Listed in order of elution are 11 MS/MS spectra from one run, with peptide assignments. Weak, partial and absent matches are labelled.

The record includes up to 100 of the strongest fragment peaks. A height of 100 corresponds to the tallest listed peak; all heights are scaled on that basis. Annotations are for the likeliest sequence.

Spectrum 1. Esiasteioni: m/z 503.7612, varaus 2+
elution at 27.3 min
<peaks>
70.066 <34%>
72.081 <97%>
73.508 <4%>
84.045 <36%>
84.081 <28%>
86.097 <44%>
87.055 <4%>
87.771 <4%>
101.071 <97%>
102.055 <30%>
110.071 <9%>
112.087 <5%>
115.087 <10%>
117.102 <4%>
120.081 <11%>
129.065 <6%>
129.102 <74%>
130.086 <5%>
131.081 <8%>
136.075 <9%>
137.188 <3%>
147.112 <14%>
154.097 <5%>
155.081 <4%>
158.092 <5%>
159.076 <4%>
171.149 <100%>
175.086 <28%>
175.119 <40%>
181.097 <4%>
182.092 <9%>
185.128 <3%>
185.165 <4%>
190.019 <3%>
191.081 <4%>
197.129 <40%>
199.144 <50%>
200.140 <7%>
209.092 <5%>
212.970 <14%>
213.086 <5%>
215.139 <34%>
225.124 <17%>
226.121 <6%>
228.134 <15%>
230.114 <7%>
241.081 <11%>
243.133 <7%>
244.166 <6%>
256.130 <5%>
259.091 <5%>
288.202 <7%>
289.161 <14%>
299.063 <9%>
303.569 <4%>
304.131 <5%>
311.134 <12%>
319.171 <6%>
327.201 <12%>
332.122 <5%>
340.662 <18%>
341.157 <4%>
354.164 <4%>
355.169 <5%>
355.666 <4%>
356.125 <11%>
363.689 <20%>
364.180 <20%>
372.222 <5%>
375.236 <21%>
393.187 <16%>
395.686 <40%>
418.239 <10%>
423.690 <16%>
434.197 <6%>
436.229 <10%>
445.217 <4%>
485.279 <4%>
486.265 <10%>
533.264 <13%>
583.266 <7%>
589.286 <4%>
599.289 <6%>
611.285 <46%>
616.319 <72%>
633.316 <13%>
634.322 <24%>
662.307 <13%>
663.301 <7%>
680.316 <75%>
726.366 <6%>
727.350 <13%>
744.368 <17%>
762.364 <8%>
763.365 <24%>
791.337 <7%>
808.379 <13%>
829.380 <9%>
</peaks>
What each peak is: y1 +R (175.119) | y2 +N (289.161) | y3 +F (436.229) | y4 +M[Oxidation] (583.266) | y5 +P (680.316) | y5++ (340.662) | y6 +Q (808.379) | b2 +VV (199.144) | b3 +Q (327.201) | y1-NH3 (158.092) | y5-CH4SO (616.319) | a2 (171.149) | imm. P (70.066) | imm. V (72.081) | imm. Q-NH3 (84.045) | imm. N (87.055) | imm. Q (101.071) | imm. R-NH3 (112.087) | imm. F (120.081)
Assignment: VVQPM[Oxidation]FNR
Conf.: 0.99
Mods: oxidation on M5
Molecular formula: C44H71N13O12S
Calculated monoisotopic mass: 1005.5066 Da
Precursor mass error: +1.3 ppm
Protein's organism: Bos taurus

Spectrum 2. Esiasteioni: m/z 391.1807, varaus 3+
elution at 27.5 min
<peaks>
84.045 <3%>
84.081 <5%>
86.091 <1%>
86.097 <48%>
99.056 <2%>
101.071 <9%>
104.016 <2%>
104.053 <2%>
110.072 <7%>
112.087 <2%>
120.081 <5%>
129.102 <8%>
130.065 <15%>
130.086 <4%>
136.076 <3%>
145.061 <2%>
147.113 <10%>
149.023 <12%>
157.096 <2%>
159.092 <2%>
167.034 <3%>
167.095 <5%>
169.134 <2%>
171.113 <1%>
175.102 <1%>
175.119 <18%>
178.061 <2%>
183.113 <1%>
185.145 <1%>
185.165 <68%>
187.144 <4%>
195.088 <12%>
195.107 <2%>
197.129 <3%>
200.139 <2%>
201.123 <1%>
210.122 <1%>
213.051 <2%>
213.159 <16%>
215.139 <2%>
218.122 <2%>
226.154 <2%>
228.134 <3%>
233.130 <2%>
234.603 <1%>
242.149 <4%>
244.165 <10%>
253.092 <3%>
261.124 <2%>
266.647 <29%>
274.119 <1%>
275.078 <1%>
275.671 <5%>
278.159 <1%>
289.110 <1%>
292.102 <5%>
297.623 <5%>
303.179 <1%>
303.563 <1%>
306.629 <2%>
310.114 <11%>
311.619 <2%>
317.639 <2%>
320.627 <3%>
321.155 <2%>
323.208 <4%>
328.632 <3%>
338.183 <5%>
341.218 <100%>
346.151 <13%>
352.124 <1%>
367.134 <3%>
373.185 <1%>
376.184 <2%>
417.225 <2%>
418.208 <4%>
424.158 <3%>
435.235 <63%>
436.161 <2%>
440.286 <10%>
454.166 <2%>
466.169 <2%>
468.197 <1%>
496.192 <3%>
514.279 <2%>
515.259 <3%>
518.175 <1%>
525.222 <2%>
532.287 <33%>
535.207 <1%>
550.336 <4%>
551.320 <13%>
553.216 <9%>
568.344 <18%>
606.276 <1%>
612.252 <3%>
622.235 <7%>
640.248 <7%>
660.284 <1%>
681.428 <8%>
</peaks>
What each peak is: y1 +R (175.119) | y2 +Y (338.183) | y3 +P (435.235) | y3++ (218.122) | y4 +P (532.287) | y4++ (266.647) | b2 +GH (195.088) | b3 +D (310.114) | b4 +W (496.192) | b5 +G (553.216) | b6 +S (640.248) | b6++ (320.627) | y2-NH3 (321.155) | y3-H2O (417.225) | y3-NH3 (418.208) | y4-H2O (514.279) | y4-NH3 (515.259) | b3-H2O (292.102) | b5-H2O (535.207) | b6-H2O (622.235) | b6-H2O++ (311.619) | a2 (167.095) | a4 (468.197) | a5 (525.222) | a6 (612.252) | imm. H (110.072) | imm. R-NH3 (112.087) | imm. Y (136.076) | imm. W (159.092)
Assignment: GHDWGSPPYR
Conf.: 0.99
Mods: none
Molecular formula: C53H70N16O15
Calculated monoisotopic mass: 1170.5207 Da
Precursor mass error: -0.3 ppm
Protein's organism: Bos taurus
Apparently also in the isolation window: VIQVPPK, charge 2, m/z 390.75; its peaks: y1 (147.113) | b2 (213.159) | y2 (244.165) | b3 (341.218) | b4 (440.286) | y5 (568.344) | y6 (681.428)

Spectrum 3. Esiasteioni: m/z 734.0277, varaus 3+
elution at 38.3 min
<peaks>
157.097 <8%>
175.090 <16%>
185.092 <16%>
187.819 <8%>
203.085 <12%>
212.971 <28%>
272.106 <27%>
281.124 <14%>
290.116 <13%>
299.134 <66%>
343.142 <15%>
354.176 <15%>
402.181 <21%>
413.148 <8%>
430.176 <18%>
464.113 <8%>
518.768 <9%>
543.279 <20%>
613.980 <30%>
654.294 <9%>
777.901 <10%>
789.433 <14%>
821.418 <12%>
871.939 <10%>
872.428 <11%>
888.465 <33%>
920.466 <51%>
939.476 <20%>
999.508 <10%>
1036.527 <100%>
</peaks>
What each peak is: y7 (789.433) | y14++ (777.901) | y15++ +S (821.418) | y16++ +T (871.939) | y17++ +P (920.466) | y19++ +SA (999.508) | b2 +MA (203.085) | b3 +S (290.116) | y17-CH4SO++ (888.465) | b3-H2O (272.106) | b4-H2O (343.142) | a2 (175.090)
Assignment: MASAPTSYGNTTTKPM[Oxidation]GLLSR
Conf.: 0.90
Mods: oxidation on M16
Molecular formula: C92H154N26O32S2
Calculated monoisotopic mass: 2199.0664 Da
Precursor mass error: -2.3 ppm
Protein's organism: Bos taurus

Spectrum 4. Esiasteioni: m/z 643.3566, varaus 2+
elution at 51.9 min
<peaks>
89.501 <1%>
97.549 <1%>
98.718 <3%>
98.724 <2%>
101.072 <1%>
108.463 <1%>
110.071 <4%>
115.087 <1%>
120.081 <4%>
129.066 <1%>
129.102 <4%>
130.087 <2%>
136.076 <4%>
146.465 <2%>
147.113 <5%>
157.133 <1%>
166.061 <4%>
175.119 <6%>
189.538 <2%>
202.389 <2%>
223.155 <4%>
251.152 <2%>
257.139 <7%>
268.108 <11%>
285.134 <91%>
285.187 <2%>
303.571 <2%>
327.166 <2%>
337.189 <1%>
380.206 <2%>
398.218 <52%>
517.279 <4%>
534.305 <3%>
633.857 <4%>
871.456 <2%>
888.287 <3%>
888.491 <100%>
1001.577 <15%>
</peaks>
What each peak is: y1 +R (175.119) | y4 +PYV (534.305) | y8 (888.491) | y9 +I (1001.577) | b2 +FH (285.134) | b3 +I (398.218) | y4-NH3 (517.279) | b3-H2O (380.206) | a2 (257.139) | int. HI-CO (223.155) | int. HI (251.152) | imm. H (110.071) | imm. F (120.081) | imm. Y (136.076)
Assignment: FHIPASVPYVR
Conf.: 0.90
Mods: none
Molecular formula: C62H92N16O14
Calculated monoisotopic mass: 1284.6979 Da
Precursor mass error: +0.6 ppm
Protein's organism: Bos taurus

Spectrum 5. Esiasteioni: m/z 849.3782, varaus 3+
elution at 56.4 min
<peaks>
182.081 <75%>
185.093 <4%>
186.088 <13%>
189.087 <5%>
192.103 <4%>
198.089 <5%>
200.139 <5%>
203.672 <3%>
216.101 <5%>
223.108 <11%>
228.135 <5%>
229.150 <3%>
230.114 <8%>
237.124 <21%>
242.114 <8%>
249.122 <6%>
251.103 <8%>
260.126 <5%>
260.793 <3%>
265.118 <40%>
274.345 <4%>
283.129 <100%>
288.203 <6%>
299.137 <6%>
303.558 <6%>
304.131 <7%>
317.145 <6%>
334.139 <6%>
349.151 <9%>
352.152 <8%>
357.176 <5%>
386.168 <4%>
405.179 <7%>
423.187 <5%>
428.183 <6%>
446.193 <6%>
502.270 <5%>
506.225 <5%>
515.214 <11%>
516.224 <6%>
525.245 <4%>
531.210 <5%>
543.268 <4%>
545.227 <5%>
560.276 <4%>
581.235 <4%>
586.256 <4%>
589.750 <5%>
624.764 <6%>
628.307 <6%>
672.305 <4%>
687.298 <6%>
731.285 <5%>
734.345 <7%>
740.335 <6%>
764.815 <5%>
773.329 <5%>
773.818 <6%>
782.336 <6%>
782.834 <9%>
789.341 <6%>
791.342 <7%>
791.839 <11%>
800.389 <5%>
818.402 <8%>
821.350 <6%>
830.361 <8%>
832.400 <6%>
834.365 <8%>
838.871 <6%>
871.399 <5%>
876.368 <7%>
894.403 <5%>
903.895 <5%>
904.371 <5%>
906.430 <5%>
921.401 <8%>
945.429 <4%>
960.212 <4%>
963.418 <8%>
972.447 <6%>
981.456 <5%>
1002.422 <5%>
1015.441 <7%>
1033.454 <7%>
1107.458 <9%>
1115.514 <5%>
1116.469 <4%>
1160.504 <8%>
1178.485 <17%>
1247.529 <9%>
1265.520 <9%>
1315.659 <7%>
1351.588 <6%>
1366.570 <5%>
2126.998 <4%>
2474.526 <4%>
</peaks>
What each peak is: y1 +Y (182.081) | y2 +T (283.129) | y3 +Y (446.193) | b2 +GQ (186.088) | b3 +Y (349.151) | b7 (789.341) | b8 +S (876.368) | b11 +SGS (1107.458) | b12 +A (1178.485) | b12++ (589.750) | b13 +S (1265.520) | b14 +T (1366.570) | b16++ +QS (791.342) | b18++ +LF (921.401) | y2-H2O (265.118) | y3-H2O (428.183) | y4-H2O (515.214) | y5-H2O (586.256) | y6-H2O (687.298) | y7-H2O (834.365) | y12-NH3 (1351.588) | b7-H2O++ (386.168) | b10-H2O (1002.422) | b11-H2O++ (545.227) | b12-NH3++ (581.235) | b13-H2O (1247.529) | b16-H2O++ (782.336) | b17-H2O++ (838.871) | int. ST (189.087) | int. SY-CO (223.108) | int. TQ (230.114) | int. AST-H2O (242.114) | int. FT (249.122) | int. SY (251.103) | int. AST (260.126) | int. STQ-H2O (299.137) | int. STQ (317.145) | int. SYT-H2O (334.139) | int. SYT (352.152) | int. TASY (423.187) | b16-H2O++ iso1 (782.834) | b16++ iso1 (791.839)
Assignment: GQYVHM[Oxidation]GSSGSASTQSLFTASYTY
Conf.: 0.99
Mods: oxidation on M6
Molecular formula: C110H160N28O40S
Calculated monoisotopic mass: 2545.1067 Da
Precursor mass error: +2.4 ppm
Protein's organism: Bos taurus

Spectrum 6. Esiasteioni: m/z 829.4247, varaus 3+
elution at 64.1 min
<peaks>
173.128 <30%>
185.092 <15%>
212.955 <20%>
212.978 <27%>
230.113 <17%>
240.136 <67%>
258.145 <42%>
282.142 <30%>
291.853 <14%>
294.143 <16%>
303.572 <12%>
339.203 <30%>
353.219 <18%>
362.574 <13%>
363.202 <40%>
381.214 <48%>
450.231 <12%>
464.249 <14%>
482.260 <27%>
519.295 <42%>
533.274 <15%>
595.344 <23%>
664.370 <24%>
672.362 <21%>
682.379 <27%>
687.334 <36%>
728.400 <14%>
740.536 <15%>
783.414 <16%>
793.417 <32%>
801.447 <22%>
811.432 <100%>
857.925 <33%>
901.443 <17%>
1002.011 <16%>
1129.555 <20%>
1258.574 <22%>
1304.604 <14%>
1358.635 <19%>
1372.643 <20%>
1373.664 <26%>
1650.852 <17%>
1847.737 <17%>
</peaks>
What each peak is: y4 (519.295) | y6 +TY (783.414) | y9 +TNM (1129.555) | y10 +E (1258.574) | y14++ (857.925) | y15++ +S (901.443) | b3 +GVT (258.145) | y14-CH4SO (1650.852) | b3-H2O (240.136) | b4-H2O (339.203)
Assignment: GVTVQTVSPFLVETNMTYPM[Oxidation]KK
Conf.: 0.90
Mods: oxidation on M20
Molecular formula: C111H180N26O34S2
Calculated monoisotopic mass: 2485.2597 Da
Precursor mass error: -3.0 ppm

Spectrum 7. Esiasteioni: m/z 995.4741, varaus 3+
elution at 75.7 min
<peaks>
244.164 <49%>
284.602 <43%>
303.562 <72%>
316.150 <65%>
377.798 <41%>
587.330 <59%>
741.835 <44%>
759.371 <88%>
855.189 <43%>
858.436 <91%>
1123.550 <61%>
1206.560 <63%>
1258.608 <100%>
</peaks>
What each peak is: y6 (587.330) | y8 +GD (759.371) | y9 +V (858.436) | y13 (1258.608) | b14++ (741.835) | a3 (244.164)
Assignment: SALQEM[Oxidation]GVEAHEAIMIGDDIVGDVGGAQR
Conf.: 0.45
Other contenders: SALQEMGVEAHEAIM[Oxidation]IGDDIVGDVGGAQR (0.15); something unlisted (0.40)

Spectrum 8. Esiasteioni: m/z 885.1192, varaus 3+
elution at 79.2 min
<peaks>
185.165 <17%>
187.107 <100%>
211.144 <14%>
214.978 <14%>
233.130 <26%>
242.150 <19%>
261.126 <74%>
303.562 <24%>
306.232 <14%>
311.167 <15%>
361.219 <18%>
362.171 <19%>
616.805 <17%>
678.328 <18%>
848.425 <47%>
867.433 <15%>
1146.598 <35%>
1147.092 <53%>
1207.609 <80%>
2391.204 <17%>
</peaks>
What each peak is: y3 +SVR (361.219) | y6 +MAD (678.328) | y8 +GI (848.425) | y11 +PYV (1207.609) | y20++ (1146.598) | b2 +M[Oxidation]L (261.126) | b3 +T (362.171) | b20++ (1147.092) | a2 (233.130) | int. SV (187.107)
Assignment: M[Oxidation]LTPAFHYDILKPYVGIMADSVR
Conf.: 0.90
Mods: oxidation on M1
Molecular formula: C122H189N29O33S2
Calculated monoisotopic mass: 2652.3444 Da
Precursor mass error: -3.3 ppm

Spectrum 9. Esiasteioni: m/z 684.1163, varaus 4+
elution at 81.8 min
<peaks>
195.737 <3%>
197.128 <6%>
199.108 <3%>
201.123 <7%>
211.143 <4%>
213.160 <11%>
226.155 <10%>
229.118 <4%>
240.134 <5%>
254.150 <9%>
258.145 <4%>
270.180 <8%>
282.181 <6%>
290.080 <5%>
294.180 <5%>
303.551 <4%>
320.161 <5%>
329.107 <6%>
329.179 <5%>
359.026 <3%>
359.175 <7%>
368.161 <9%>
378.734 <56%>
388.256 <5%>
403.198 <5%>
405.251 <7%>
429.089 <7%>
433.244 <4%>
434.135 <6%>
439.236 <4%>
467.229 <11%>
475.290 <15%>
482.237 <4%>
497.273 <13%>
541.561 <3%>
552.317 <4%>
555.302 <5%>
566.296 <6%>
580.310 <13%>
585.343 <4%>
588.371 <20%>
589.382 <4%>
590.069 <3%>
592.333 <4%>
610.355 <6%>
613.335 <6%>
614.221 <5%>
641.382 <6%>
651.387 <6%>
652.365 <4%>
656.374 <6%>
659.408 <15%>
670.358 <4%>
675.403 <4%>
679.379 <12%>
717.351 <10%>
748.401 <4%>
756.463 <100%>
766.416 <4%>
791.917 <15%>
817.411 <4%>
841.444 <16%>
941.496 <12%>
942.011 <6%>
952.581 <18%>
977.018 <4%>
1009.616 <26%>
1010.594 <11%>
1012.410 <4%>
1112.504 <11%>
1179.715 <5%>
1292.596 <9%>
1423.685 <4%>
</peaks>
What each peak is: y4 (388.256) | y5 +S (475.290) | y6 +I (588.371) | y7 +A (659.408) | y8 +P (756.463) | y8++ (378.734) | y10 +PV (952.581) | y11 +G (1009.616) | y13 +GI (1179.715) | b2 +IV (213.160) | b3 +G (270.180) | b4 +Y (433.244) | b5 +F (580.310) | b6 +V (679.379) | b7 +S (766.416) | b10 +GC[Propionamide]D (1112.504) | b13 +PTI (1423.685) | b7-H2O (748.401) | b12-H2O (1292.596) | a4 (405.251) | a5 (552.317) | a6 (651.387) | int. PV (197.128) | int. PT (199.108) | int. IS (201.123) | int. ISG-H2O (240.134) | int. GPV (254.150) | int. ISG (258.145) | int. PAI (282.181) | int. C[Propionamide]D (290.080) | int. PVP (294.180) | int. VGY (320.161) | int. AISG (329.179) | int. MGIG (359.175) | int. GYF (368.161) | int. TIMG (403.198) | int. SGC[Propionamide]D (434.135) | int. VGYF (467.229) | int. PAISGA (497.273) | int. PTIMGI (613.335)
Assignment: IVGYFVSGC[Propionamide]DPTIMGIGPVPAISGALK
Conf.: 0.99
Mods: propionamide on C9
Molecular formula: C125H201N29O35S2
Calculated monoisotopic mass: 2732.4281 Da
Precursor mass error: +2.9 ppm
Protein's organism: Bos taurus

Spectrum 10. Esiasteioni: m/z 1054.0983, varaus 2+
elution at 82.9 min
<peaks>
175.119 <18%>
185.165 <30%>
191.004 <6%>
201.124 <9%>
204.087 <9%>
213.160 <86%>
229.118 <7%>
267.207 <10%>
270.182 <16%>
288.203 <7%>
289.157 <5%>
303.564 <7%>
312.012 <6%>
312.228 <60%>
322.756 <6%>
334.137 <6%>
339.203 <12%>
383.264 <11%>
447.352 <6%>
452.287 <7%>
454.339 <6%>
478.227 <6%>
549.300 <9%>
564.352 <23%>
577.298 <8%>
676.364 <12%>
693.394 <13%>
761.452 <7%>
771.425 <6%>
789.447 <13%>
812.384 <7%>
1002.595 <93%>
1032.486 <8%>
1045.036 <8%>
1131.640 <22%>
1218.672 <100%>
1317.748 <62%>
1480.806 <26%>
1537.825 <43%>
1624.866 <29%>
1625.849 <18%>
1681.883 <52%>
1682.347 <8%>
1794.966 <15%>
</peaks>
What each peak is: -
Assignment: unidentified

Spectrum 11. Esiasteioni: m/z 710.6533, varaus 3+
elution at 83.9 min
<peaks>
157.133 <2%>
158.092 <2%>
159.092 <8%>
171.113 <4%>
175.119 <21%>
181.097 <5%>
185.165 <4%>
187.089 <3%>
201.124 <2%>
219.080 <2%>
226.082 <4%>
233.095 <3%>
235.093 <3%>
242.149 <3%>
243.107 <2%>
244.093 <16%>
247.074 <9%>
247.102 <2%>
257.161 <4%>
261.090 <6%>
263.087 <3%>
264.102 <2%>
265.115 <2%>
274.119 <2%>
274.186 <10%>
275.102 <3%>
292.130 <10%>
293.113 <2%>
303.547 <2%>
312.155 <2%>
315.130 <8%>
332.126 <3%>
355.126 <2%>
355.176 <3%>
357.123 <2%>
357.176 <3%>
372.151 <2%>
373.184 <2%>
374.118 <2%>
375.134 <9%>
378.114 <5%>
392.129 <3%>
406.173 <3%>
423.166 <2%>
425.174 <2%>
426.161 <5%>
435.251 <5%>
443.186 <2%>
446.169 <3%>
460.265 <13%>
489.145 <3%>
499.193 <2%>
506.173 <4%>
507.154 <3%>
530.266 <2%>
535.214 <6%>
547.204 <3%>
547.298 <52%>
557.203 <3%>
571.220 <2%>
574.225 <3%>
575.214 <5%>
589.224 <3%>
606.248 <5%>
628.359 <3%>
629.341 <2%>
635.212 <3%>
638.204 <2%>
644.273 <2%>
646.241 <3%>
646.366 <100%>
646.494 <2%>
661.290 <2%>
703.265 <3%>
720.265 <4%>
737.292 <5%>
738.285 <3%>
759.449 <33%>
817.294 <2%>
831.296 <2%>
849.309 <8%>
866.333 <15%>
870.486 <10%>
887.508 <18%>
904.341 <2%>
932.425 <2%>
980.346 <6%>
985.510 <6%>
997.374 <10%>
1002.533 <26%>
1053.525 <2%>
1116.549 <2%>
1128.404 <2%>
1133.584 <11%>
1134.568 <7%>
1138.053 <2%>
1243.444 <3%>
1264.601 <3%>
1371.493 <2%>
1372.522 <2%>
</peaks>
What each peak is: y1 +R (175.119) | y2 +V (274.186) | y3 +W (460.265) | y4 +S (547.298) | y5 +V (646.366) | y6 +I (759.449) | y7 +Q (887.508) | y8 +D (1002.533) | y9 +M (1133.584) | y10 +M (1264.601) | b2 +YQ (292.130) | b3 +N (406.173) | b4 +E (535.214) | b5 +A (606.248) | b6 +M (737.292) | b7 +E (866.333) | b8 +M (997.374) | b9 +M (1128.404) | b10 +D (1243.444) | b11 +Q (1371.493) | y1-NH3 (158.092) | y2-NH3 (257.161) | y4-NH3 (530.266) | y5-H2O (628.359) | y5-NH3 (629.341) | y7-NH3 (870.486) | y7-H2O++ (435.251) | y8-NH3 (985.510) | y9-NH3 (1116.549) | b2-H2O (274.119) | b2-NH3 (275.102) | b5-NH3 (589.224) | b6-NH3 (720.265) | b7-NH3 (849.309) | b8-NH3 (980.346) | int. MD-CO (219.080) | int. NE-H2O (226.082) | int. ME-CO (233.095) | int. MM-CO (235.093) | int. QI (242.149) | int. QN (243.107) | int. NE (244.093) | int. MD (247.074) | int. ME (261.090) | int. MM (263.087) | int. NEA (315.130) | int. EAM (332.126) | int. VSW-H2O (355.176) | int. DQI (357.176) | int. QNE (372.151) | int. VSW (373.184) | int. MEM-H2O (374.118) | int. MDQ (375.134) | int. MMD (378.114) | int. MEM (392.129) | int. QNEA (443.186) | int. NEAM (446.169) | int. MMDQ (506.173) | int. EMMD (507.154) | imm. W (159.092)
Assignment: YQNEAMEMMDQIVSWVR
Conf.: 0.99
Mods: none
Molecular formula: C91H140N24O29S3
Calculated monoisotopic mass: 2128.9380 Da
Precursor mass error: +0.0 ppm
Protein's organism: Bos taurus

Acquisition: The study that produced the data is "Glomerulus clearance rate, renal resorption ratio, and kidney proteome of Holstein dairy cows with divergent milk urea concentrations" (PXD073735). The sample was obtained from Bos taurus. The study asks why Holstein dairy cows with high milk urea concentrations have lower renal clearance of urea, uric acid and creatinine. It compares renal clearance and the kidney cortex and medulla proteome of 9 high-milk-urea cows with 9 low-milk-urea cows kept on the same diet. Sample details: strain: German Holstein; material: kidney cortex and medulla; medium: total mixed ration, 15% crude protein. The proteins were cleaved with trypsin. Spectrometer: Q Exactive HF.